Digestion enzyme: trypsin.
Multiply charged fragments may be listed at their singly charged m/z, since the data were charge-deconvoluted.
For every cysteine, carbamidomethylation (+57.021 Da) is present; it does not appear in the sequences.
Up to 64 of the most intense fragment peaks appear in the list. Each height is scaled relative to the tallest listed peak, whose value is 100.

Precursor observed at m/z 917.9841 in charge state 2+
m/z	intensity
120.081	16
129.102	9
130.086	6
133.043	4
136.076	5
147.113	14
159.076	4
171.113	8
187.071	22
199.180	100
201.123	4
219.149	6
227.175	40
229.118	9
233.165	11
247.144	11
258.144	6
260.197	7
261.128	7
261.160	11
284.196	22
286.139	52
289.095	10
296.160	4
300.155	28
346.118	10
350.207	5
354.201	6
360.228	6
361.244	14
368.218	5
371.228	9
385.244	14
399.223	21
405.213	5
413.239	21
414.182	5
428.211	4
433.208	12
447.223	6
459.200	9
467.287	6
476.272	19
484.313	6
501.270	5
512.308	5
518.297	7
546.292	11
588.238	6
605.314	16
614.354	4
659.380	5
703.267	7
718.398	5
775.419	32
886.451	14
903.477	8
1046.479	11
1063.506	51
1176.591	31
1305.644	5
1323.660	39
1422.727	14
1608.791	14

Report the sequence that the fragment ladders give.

With a charge of 2+, the precursor at m/z 917.9841 amounts to 1833.954 Da as a neutral molecule.

From the C-terminus, the y series, with water plus one proton (19.018) as its origin:
y1 147.113: +128.095 = K
y2 260.197: +113.084 = L/I
y3 361.244: +101.047 = T
y4 476.272: +115.028 = D
y5 605.314: +129.042 = E
y6 718.398: +113.084 = L/I
y7 775.419: +57.021 = G
y8 903.477: +128.058 = Q
y9 1063.506: +160.029 = C(+57.02)
y10 1176.591: +113.085 = L/I
y11 1323.660: +147.069 = F
y12 1422.727: +99.067 = V
y(n) 1608.791: +186.064 = a gap, perhaps W, or A + D, or E + G
Going from the last y ion to the whole peptide (MH+): 226.17 = a gap consistent with L/I + L/I

In the b series, reading runs from the N-terminus and begins at a proton (1.007):
b2 227.175: +226.168 = a gap consistent with L/I + L/I
b3 284.196: +57.021 = G
b4 413.239: +129.043 = E
b5 512.308: +99.069 = V
b6 659.380: +147.072 = F

That gives <226.168>GEVFLCQGLEDTLK; these steps do not settle the rest. Leu and Ile weigh the same, so both are written L.

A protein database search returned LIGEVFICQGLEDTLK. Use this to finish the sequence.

- LI: calculated 226.168, observed 226.168
Peptide mass: 1833.955 Da (calculated).

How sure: 99%
Ions assigned: 199.180 a2, 286.139 GEV internal, 1063.506 y9, 227.175 b2, 1323.660 y11, 775.419 y7, 1176.591 y10, 300.155 IGE internal, 187.071 GE internal, 284.196 b3, 399.223 IGEV internal, 413.239 b4, 476.272 y4, 120.081 F immonium, 605.314 y5, 886.451 y8-NH3, 147.113 y1, 361.244 y3, 1608.791 y14, 1422.727 y12, 385.244 a4, 433.208 GEVF internal, 261.160 FI internal, 247.144 VF internal, 233.165 FI-CO internal, 1046.479 y9-NH3, 289.095 CQ internal, 346.118 CQG internal, 229.118 EV internal, 459.200 ICQG internal, 129.102 y1-H2O, 171.113 IG internal, 903.477 y8, 260.197 y2, 484.313 a5, 130.086 y1-NH3, 360.228 VFI internal, 219.149 VF-CO internal, 718.398 y6, 659.380 b6, 512.308 b5, 1305.644 y11-H2O, 133.043 C(cam) immonium, 428.211 QGLE internal, 159.076 GE-CO internal, 201.123 EV-CO internal